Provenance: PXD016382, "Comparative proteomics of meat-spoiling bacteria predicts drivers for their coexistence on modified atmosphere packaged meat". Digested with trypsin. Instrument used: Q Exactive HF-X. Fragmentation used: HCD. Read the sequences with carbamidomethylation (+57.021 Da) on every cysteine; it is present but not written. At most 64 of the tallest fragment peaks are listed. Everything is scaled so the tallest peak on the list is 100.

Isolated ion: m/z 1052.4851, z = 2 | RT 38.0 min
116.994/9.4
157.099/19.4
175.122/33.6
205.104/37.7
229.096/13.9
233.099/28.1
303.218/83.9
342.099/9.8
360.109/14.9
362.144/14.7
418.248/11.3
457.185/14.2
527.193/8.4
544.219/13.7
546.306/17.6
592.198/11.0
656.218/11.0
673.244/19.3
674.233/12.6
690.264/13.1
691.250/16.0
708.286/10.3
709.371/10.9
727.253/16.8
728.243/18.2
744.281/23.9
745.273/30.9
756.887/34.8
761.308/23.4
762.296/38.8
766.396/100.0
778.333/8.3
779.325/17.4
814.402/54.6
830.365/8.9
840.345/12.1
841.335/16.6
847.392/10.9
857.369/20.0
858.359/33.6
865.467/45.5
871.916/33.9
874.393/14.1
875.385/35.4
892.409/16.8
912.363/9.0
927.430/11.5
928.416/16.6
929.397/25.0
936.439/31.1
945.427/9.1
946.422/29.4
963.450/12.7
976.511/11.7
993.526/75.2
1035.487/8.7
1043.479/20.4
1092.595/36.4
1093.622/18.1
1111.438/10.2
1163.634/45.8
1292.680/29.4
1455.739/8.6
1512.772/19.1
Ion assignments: {"y1 +R": 175.122, "y2 +K": 303.218, "y3 +D": 418.248, "y4 +Q": 546.306, "y5 +Y": 709.371, "y6 +G": 766.396, "y7 +V": 865.467, "y8 +Q": 993.526, "y9 +V": 1092.595, "y10 +A": 1163.634, "y11 +E": 1292.680, "y12 +Y": 1455.739, "y13 +G": 1512.772, "y13²⁺": 756.887, "y14²⁺ +D": 814.402, "y15²⁺ +N(+0.98)": 871.916, "y16²⁺ +E": 936.439, "b2 +TM": 233.099, "b3 +E": 362.144, "b5 +N(+0.98)D": 592.198, "b10": 1111.438, "y16-H2O²⁺": 927.430, "a2": 205.104, "parent-H2O²⁺": 1043.479, "int VG": 157.099, "int EN(+0.98)D-H2O": 342.099, "int EN(+0.98)D": 360.109}
Top candidate: TMEN(+0.98)DGYEAVQVGYQDKR
Assignment confidence: near certain
Lower-ranked matches: -
Modifications: deamidation on N4
Molecular formula: C88H134N24O34S
Theoretical neutral mass: 2102.9215 Da
Matched intensity: 57%
Source protein: Large ribosomal subunit protein uL3 (rplC, A0A2R7ZTX4)
Precursor neutral mass: 2102.956 Da
Order not shown by the fragments: T1-M2